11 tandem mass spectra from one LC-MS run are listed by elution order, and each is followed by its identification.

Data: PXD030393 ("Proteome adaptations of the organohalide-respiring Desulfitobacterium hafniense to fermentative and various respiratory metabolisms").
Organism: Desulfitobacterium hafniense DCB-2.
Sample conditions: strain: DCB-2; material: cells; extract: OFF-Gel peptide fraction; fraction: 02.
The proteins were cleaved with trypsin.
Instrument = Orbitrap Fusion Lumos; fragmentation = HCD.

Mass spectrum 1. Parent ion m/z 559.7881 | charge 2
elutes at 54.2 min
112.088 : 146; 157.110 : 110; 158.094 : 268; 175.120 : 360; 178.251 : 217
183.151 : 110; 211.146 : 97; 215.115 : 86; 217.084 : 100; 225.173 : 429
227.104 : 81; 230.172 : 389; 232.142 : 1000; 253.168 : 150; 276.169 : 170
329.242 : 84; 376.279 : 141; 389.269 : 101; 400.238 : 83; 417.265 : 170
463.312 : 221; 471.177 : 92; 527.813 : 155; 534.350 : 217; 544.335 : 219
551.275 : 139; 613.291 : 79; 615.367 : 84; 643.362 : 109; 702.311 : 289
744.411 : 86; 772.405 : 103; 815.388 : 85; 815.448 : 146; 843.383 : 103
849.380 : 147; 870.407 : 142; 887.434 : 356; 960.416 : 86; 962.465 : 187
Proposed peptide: RLFPEEDGR
Estimated probability: 0.99
Monoisotopic mass: 1117.5516 Da
Explained intensity: 58%
Cleavages seen: 7 of 8
Source protein: CRISPR-associated protein, CT1132 family (Dhaf_3938, B8FSG4)
Residues: 29-37
Ions assigned: 175.120 [y1]; 232.142 [y2]; 702.311 [y6]; 849.380 [y7]; 962.465 [y8]; 417.265 [b3]; 643.362 [b5]; 772.405 [b6]; 887.434 [b7]; 157.110 [y1-H2O]; 158.094 [y1-NH3]; 215.115 [y2-NH3]; 253.168 [b2-NH3]; 400.238 [b3-NH3]; 870.407 [b7-NH3]; 389.269 [a3]; 615.367 [a5]; 744.411 [a6]; 551.275 [parent-NH3++]; 227.104 [int PE]; 471.177 [int PEED]; 112.088 [Imm-R-NH3]

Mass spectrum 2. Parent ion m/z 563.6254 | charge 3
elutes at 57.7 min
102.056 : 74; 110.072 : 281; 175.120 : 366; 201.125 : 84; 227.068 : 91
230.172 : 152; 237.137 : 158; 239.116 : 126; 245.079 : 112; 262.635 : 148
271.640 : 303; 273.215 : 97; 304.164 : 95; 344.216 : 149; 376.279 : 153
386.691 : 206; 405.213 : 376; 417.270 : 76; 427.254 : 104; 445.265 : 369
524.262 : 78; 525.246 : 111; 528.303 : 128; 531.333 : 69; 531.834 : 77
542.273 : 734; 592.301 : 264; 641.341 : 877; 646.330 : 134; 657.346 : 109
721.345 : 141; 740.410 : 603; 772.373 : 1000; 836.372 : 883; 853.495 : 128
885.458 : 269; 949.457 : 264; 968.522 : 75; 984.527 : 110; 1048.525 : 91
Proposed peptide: (+229.16)-NTM(+15.99)EDIVVHTER
Estimated probability: 0.99
Monoisotopic mass: 1687.8402 Da
Explained intensity: 92%
Cleavages seen: 11 of 11
Source protein: Global transcriptional regulator CodY (codY, B8FRG7)
Residues: 61-72
Cleavage: one end was not made by the enzyme
Ions assigned: 175.120 [y1]; 304.164 [y2]; 405.213 [y3]; 542.273 [y4]; 271.640 [y4++]; 641.341 [y5]; 740.410 [y6]; 853.495 [y7]; 427.254 [y7++]; 968.522 [y8]; 344.216 [b1]; 445.265 [b2]; 592.301 [b3]; 721.345 [b4]; 836.372 [b5]; 949.457 [b6]; 1048.525 [b7]; 524.262 [y4-H2O]; 525.246 [y4-NH3]; 262.635 [y4-H2O++]; 528.303 [b3-CH4SO]; 657.346 [b4-CH4SO]; 772.373 [b5-CH4SO]; 885.458 [b6-CH4SO]; 984.527 [b7-CH4SO]; 417.270 [a2]; 227.068 [int ED-H2O]; 237.137 [int VH]; 239.116 [int HT]; 245.079 [int ED]; 102.056 [Imm-E]; 110.072 [Imm-H]; 230.172 [tag ion]

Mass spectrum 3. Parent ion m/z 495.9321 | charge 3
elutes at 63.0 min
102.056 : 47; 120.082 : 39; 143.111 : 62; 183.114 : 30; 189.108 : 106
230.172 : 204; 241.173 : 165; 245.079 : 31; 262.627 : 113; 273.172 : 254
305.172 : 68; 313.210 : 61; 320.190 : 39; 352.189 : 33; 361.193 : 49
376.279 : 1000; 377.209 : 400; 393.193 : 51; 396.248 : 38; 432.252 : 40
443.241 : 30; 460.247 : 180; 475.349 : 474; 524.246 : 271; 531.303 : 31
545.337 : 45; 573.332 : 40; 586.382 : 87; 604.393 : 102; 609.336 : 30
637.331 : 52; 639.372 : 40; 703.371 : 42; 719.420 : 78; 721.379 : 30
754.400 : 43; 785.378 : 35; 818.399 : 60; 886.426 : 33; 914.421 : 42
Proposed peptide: (+229.16)-M(+15.99)M(+31.99)INDEVK(+229.16)
Estimated probability: 0.85
Monoisotopic mass: 1484.7620 Da
Explained intensity: 55%
Cleavages seen: 5 of 7
Source protein: Pyridoxamine 5'-phosphate oxidase-related FMN-binding (Dhaf_0013, B8FXX7)
Residues: 1-8
Ions assigned: 376.279 [y1]; 475.349 [y2]; 604.393 [y3]; 719.420 [y4]; 377.209 [b1]; 586.382 [y3-H2O]; 703.371 [b4-CH4SO]; 818.399 [b5-CH4SO]; 245.079 [int DE]; 102.056 [Imm-E]; 230.172 [tag ion]

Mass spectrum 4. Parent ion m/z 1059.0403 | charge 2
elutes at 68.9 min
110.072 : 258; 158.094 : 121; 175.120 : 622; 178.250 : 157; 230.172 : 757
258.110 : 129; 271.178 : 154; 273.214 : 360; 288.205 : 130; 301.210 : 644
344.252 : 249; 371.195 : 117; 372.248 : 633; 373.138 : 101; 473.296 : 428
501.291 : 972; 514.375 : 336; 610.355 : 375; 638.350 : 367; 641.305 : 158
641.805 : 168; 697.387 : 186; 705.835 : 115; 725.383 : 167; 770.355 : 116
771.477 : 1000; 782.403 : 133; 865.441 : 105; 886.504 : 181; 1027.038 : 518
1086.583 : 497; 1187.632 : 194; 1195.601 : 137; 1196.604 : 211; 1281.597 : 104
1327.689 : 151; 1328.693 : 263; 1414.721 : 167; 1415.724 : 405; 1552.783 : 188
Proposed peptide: (+229.16)-AAEHSGM(+15.99)TAEDQELLLR at M+1
Estimated probability: 0.99
Monoisotopic mass: 2115.0469 Da
Explained intensity: 85%
Cleavages seen: 13 of 16
Source protein: CRISPR-associated protein, CT1132 family (Dhaf_3938, B8FSG4)
Residues: 194-210
Ions assigned: 175.120 [y1]; 288.205 [y2]; 514.375 [y4]; 771.477 [y6]; 886.504 [y7]; 1086.583 [y9]; 1187.632 [y10]; 301.210 [b1]; 372.248 [b2]; 501.291 [b3]; 638.350 [b4]; 725.383 [b5]; 782.403 [b6]; 158.094 [y1-NH3]; 271.178 [y2-NH3]; 1327.689 [y12-CH4SO]; 1414.721 [y13-CH4SO]; 865.441 [b7-CH4SO]; 1281.597 [b11-CH4SO]; 273.214 [a1]; 344.252 [a2]; 473.296 [a3]; 610.355 [a4]; 697.387 [a5]; 258.110 [int QE]; 371.195 [int QEL]; 373.138 [int EDQ]; 110.072 [Imm-H]; 230.172 [tag ion]; 1328.693 [y12-CH4SO M+1]; 1415.724 [y13-CH4SO M+1]

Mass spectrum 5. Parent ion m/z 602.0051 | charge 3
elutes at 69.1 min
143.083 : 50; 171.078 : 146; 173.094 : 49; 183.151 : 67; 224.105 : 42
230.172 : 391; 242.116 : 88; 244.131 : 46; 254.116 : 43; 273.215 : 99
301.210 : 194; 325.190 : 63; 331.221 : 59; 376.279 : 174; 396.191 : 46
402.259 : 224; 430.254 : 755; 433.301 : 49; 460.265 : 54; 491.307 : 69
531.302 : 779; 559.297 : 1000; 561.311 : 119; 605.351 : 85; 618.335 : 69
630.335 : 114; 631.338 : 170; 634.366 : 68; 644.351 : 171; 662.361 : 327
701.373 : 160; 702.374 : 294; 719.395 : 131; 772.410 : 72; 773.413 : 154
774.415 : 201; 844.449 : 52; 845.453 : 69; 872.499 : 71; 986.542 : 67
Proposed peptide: (+229.16)-TETTPINVNNDK(+229.16)
Estimated probability: 0.99
Monoisotopic mass: 1802.9780 Da
Explained intensity: 31%
Cleavages seen: 10 of 11
Source protein: Putative cell wall binding repeat 2-containing protein (Dhaf_4483, B8FWI6)
Residues: 826-837
Cleavage: one end was not made by the enzyme
Ions assigned: 376.279 [y1]; 491.307 [y2]; 605.351 [y3]; 719.395 [y4]; 331.221 [b1]; 460.265 [b2]; 561.311 [b3]; 662.361 [b4]; 872.499 [b6]; 986.542 [b7]; 702.374 [y4-NH3]; 644.351 [b4-H2O]; 634.366 [a4]; 325.190 [int PIN]; 230.172 [tag ion]

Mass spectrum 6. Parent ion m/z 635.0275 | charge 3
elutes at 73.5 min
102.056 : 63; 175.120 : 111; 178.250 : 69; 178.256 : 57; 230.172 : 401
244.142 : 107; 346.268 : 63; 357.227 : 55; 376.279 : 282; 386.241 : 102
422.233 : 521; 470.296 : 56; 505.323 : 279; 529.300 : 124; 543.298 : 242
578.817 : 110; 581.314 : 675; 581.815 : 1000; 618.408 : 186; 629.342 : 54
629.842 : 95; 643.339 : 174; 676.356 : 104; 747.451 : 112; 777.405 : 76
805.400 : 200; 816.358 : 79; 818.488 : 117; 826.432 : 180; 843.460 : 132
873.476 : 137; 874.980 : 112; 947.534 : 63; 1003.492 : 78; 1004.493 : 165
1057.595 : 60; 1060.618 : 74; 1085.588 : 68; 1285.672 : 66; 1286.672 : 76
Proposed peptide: (+229.16)-TRPSGDIEAELEK(+229.16)
Estimated probability: 0.99
Monoisotopic mass: 1902.0464 Da
Explained intensity: 49%
Cleavages seen: 7 of 12
Source protein: ABC transporter related (Dhaf_4922, B8G0I0)
Residues: 103-115
Cleavage: one end was not made by the enzyme
Ions assigned: 376.279 [y1]; 505.323 [y2]; 618.408 [y3]; 747.451 [y4]; 818.488 [y5]; 947.534 [y6]; 1060.618 [y7]; 843.460 [b6]; 422.233 [b6++]; 1085.588 [b8]; 543.298 [b8++]; 578.817 [b9++]; 1285.672 [b10]; 643.339 [b10++]; 470.296 [b2-NH3]; 826.432 [b6-NH3]; 1057.595 [a8]; 102.056 [Imm-E]; 230.172 [tag ion]; 1286.672 [b10 M+1]

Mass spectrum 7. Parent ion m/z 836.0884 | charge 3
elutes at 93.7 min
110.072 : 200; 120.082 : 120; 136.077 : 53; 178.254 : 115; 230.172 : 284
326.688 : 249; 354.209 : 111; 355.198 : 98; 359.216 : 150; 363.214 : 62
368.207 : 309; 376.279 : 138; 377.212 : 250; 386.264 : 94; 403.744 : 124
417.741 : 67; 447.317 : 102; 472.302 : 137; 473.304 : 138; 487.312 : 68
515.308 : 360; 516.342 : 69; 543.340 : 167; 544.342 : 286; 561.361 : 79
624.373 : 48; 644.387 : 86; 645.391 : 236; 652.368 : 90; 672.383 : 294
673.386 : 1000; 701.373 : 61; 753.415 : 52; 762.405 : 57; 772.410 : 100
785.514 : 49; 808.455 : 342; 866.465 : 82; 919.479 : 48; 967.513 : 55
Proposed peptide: (+229.16)-GVEHTVFFDDYTSW(+31.99)NAK(+229.16)
Estimated probability: 0.90
Monoisotopic mass: 2505.2218 Da
Explained intensity: 43%
Cleavages seen: 9 of 16
Source protein: Glycoside hydrolase family 18 (Dhaf_4489, B8FWJ2)
Residues: 635-651
Ions assigned: 376.279 [y1]; 447.317 [y2]; 561.361 [y3]; 866.465 [y5]; 967.513 [y6]; 386.264 [b2]; 515.308 [b3]; 652.368 [b4]; 326.688 [b4++]; 753.415 [b5]; 377.212 [b5++]; 762.405 [y4-NH3]; 368.207 [b5-H2O++]; 417.741 [b6-H2O++]; 487.312 [a3]; 624.373 [a4]; 110.072 [Imm-H]; 120.082 [Imm-F]; 136.077 [Imm-Y]; 230.172 [tag ion]

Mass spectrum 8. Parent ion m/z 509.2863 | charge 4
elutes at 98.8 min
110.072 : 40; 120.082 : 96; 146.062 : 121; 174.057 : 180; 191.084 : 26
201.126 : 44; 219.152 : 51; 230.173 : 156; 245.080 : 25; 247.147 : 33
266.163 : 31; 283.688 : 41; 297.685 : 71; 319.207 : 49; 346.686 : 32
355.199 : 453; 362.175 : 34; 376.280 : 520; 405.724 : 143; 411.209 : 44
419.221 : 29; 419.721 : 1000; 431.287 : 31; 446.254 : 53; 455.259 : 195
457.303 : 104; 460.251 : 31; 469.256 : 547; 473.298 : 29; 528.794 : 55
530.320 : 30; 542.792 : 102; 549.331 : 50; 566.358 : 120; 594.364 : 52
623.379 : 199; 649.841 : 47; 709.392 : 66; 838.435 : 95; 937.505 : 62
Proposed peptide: (+229.16)-INHDEVFVDLGW(+3.99)K(+229.16)
Estimated probability: 0.90
Monoisotopic mass: 2033.0988 Da
Explained intensity: 79%
Cleavages seen: 10 of 12
Source protein: 4-hydroxy-3-methylbut-2-enyl diphosphate reductase (ispH, B8G2Q3)
Residues: 308-320
Ions assigned: 376.280 [y1]; 566.358 [y2]; 623.379 [y3]; 457.303 [b2]; 594.364 [b3]; 297.685 [b3++]; 709.392 [b4]; 355.199 [b4++]; 838.435 [b5]; 419.721 [b5++]; 937.505 [b6]; 469.256 [b6++]; 542.792 [b7++]; 649.841 [b9++]; 549.331 [y2-NH3]; 346.686 [b4-NH3++]; 411.209 [b5-NH3++]; 460.251 [b6-H2O++]; 219.152 [int VF-CO]; 245.080 [int DE]; 247.147 [int VF]; 362.175 [int FVD]; 110.072 [Imm-H]; 120.082 [Imm-F]; 230.173 [tag ion]

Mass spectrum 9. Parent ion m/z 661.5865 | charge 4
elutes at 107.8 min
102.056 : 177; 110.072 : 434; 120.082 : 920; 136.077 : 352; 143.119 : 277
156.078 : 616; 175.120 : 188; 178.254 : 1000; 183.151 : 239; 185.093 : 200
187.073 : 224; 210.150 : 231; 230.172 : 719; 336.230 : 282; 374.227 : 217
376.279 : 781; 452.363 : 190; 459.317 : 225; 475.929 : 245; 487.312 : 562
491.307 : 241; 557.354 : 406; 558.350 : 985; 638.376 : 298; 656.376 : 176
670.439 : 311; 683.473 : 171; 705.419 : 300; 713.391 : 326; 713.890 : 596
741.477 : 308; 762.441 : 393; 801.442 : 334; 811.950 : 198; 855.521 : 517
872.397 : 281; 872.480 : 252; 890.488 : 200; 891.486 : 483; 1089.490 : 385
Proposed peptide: (+229.16)-SGIAFGEVDPLGYVHPDQFTQH
Estimated probability: 0.90
Monoisotopic mass: 2642.2968 Da
Explained intensity: 44%
Cleavages seen: 8 of 21
Source protein: Mycofactocin maturase MftC (Dhaf_3352, B8G2M0)
Residues: 292-313
Cleavage: one end was not made by the enzyme
Ions assigned: 156.078 [y1]; 872.397 [y7]; 374.227 [b2]; 487.312 [b3]; 558.350 [b4]; 705.419 [b5]; 762.441 [b6]; 891.486 [b7]; 459.317 [a3]; 102.056 [Imm-E]; 110.072 [Imm-H]; 120.082 [Imm-F]; 136.077 [Imm-Y]; 230.172 [tag ion]

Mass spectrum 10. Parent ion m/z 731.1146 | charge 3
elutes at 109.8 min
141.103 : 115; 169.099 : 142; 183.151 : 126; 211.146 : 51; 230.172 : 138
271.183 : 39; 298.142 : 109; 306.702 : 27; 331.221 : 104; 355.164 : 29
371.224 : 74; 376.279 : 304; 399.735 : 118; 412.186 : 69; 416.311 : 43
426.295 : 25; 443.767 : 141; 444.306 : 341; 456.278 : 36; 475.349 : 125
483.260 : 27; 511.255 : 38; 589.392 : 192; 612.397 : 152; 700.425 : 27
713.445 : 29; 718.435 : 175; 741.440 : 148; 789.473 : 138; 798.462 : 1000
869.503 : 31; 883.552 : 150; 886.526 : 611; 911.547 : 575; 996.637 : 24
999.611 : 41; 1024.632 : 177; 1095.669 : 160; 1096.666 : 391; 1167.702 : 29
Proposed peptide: (+229.16)-TLPAEGLLAPLPAENVK(+229.16)
Estimated probability: 0.99
Monoisotopic mass: 2190.3030 Da
Explained intensity: 95%
Cleavages seen: 15 of 16
Source protein: Peptidoglycan-binding LysM (Dhaf_2273, B8FSU3)
Residues: 478-494
Cleavage: one end was not made by the enzyme
Ions assigned: 376.279 [y1]; 475.349 [y2]; 589.392 [y3]; 718.435 [y4]; 789.473 [y5]; 886.526 [y6]; 443.767 [y6++]; 999.611 [y7]; 1096.666 [y8]; 1167.702 [y9]; 331.221 [b1]; 444.306 [b2]; 612.397 [b4]; 741.440 [b5]; 798.462 [b6]; 911.547 [b7]; 1024.632 [b8]; 1095.669 [b9]; 700.425 [y4-H2O]; 869.503 [y6-NH3]; 426.295 [b2-H2O]; 416.311 [a2]; 713.445 [a5]; 883.552 [a7]; 996.637 [a8]; 141.103 [int PA-CO]; 169.099 [int PA]; 183.151 [int LP-CO]; 211.146 [int LP]; 298.142 [int PAE]; 355.164 [int PAEG]; 412.186 [int PAEN]; 511.255 [int PAENV]; 230.172 [tag ion]

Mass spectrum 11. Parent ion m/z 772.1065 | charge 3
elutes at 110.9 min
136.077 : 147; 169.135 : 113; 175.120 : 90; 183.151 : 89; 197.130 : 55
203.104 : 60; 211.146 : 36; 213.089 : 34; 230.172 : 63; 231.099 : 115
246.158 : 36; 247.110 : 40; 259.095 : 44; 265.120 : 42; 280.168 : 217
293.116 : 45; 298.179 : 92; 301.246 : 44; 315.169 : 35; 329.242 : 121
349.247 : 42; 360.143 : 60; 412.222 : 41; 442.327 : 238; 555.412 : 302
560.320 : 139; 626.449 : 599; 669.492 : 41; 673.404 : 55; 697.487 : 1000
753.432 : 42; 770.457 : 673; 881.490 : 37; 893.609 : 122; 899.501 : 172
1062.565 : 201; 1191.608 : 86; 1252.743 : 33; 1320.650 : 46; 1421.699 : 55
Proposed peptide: (+229.16)-VLIAAPVTEEYEPISNLAR
Estimated probability: 0.99
Monoisotopic mass: 2313.2783 Da
Explained intensity: 99%
Cleavages seen: 15 of 18
Source protein: Methyl-accepting chemotaxis sensory transducer (Dhaf_3136, B8G098)
Residues: 280-298
Cleavage: one end was not made by the enzyme
Ions assigned: 175.120 [y1]; 246.158 [y2]; 560.320 [y5]; 673.404 [y6]; 770.457 [y7]; 899.501 [y8]; 1062.565 [y9]; 1191.608 [y10]; 1320.650 [y11]; 1421.699 [y12]; 329.242 [b1]; 442.327 [b2]; 555.412 [b3]; 626.449 [b4]; 697.487 [b5]; 893.609 [b7]; 1252.743 [b10]; 753.432 [y7-NH3]; 881.490 [y8-H2O]; 301.246 [a1]; 669.492 [a5]; 169.135 [int PV-CO]; 183.151 [int PI-CO]; 197.130 [int PV]; 203.104 [int TE-CO]; 211.146 [int PI]; 213.089 [int TE-H2O]; 231.099 [int TE]; 259.095 [int EE]; 265.120 [int EY-CO]; 280.168 [int PVT-H2O]; 293.116 [int EY]; 298.179 [int PVT]; 315.169 [int ISN]; 360.143 [int TEE]; 412.222 [int PISN]; 136.077 [Imm-Y]; 230.172 [tag ion]